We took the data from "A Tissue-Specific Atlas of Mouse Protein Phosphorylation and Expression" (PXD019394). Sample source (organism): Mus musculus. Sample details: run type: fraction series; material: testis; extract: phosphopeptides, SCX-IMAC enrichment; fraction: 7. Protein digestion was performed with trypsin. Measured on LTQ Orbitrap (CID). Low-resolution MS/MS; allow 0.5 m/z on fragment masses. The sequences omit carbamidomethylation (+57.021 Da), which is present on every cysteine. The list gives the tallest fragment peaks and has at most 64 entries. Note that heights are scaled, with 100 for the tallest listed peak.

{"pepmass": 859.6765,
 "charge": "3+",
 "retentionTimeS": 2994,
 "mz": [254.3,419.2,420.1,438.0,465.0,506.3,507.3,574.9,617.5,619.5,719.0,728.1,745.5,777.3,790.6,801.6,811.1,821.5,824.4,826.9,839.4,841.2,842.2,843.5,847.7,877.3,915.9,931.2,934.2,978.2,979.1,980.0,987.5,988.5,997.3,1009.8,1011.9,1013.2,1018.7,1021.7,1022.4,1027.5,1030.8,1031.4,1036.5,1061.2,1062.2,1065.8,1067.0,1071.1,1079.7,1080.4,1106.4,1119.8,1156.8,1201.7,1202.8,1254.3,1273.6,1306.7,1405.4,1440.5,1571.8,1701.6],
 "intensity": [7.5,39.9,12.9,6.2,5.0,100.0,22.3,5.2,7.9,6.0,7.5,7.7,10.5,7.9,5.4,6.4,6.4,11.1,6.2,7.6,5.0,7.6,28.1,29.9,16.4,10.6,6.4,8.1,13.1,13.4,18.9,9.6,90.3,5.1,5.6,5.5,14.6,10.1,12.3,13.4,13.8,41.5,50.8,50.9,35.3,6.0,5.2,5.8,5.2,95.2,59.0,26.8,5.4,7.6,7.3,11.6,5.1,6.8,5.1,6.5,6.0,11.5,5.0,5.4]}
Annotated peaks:
419.2  y3
506.3  y4
619.5  y5
877.3  y7
1011.9  y18 2+
1254.3  b11
1440.5  b13
1036.5  b18 2+
1201.7  b21 2+
777.3  b14-H2O 2+
931.2  b17-H3PO4 2+
987.5  b18-H3PO4 2+
1027.5  b18-H2O 2+
1031.4  b19-H3PO4 2+
1071.1  b19-H2O 2+
842.2  b15-H2O 2+ or b15-NH3 2+
1079.7  b20-H3PO4 2+ or b19 2+
420.1  y3 M+1
507.3  y4 M+1
Suggested sequence: HS(ph)SYPAGTEEDEGMEEELSPFR, 45%; or HSS(ph)YPAGTEEDEGMEEELSPFR, 35%
Protein: Bcl2-associated agonist of cell death (Bad, Q61337); Organism: Mus musculus